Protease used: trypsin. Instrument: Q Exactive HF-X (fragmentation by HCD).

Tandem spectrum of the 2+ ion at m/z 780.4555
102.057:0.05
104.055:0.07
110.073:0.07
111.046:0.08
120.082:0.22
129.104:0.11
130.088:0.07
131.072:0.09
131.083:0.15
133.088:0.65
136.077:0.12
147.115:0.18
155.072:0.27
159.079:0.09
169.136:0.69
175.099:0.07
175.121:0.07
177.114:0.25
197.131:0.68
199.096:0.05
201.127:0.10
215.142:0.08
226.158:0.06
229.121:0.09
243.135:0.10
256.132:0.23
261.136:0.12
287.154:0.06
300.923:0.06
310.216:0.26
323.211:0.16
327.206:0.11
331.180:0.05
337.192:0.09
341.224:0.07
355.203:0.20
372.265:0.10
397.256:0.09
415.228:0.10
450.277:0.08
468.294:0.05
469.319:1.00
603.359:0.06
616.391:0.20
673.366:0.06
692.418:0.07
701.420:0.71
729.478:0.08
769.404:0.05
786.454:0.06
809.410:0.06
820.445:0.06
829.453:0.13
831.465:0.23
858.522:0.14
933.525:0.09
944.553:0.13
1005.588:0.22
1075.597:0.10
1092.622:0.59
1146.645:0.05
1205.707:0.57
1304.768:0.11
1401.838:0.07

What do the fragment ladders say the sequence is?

With m/z 780.4555 and charge 2+, the precursor has a neutral mass of 1558.896 Da.

Here is the y series, read from the C-terminus and starting from water plus a proton (19.018):
y1 147.115: +128.097 = K
y3 372.265: +225.150 = a gap that fits K + P (order open)
y4 469.319: +97.054 = P
y5 616.391: +147.072 = F
y6 729.478: +113.087 = L/I
y7 858.522: +129.044 = E
y8 1005.588: +147.066 = F
y9 1092.622: +87.034 = S
y10 1205.707: +113.085 = L/I
y11 1304.768: +99.061 = V
y12 1401.838: +97.070 = P
Taking the last y ion from MH+ leaves 158.07 = a gap that fits A + S, or G + T (order open)

b series, read from the N-terminus, starting from a proton (1.007):
b2 159.079: +158.072 = a gap that fits A + S, or G + T (order open)
b3 256.132: +97.053 = P
b4 355.203: +99.071 = V

Reading, N- to C-terminus: <gap 158.072>PVLSFELFP<gap 225.150>K (unresolved stretches are given as masses). Any L could be I.

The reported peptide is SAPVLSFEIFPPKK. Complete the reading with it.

SA accounts for the 158.072 gap (calc. 158.069).
PK accounts for the 225.150 gap (calc. 225.148).
Total: 1558.876 Da calculated, 1558.896 Da from the precursor.

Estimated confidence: 99%
Explained peaks:
ion	m/z
immonium E	102.057
immonium F	120.082
y1-H2O	129.104
y1-NH3	130.088
a2	131.083
y1	147.115
b2	159.079
internal-PV-CO	169.136
internal-PV	197.131
internal-LS	201.127
internal-EI-CO	215.142
internal-PK	226.158
internal-EI	243.135
b3	256.132
internal-PVL	310.216
internal-PPK	323.211
a4	327.206
b4-H2O	337.192
b4	355.203
y3	372.265
b5-H2O	450.277
y4	469.319
y10²⁺	603.359
y5	616.391
internal-PVLSFE	673.366
y12-H2O²⁺	692.418
y12²⁺	701.420
y6	729.478
y7	858.522
y8	1005.588
y9-NH3	1075.597
y9	1092.622
y10	1205.707
y11	1304.768
y12	1401.838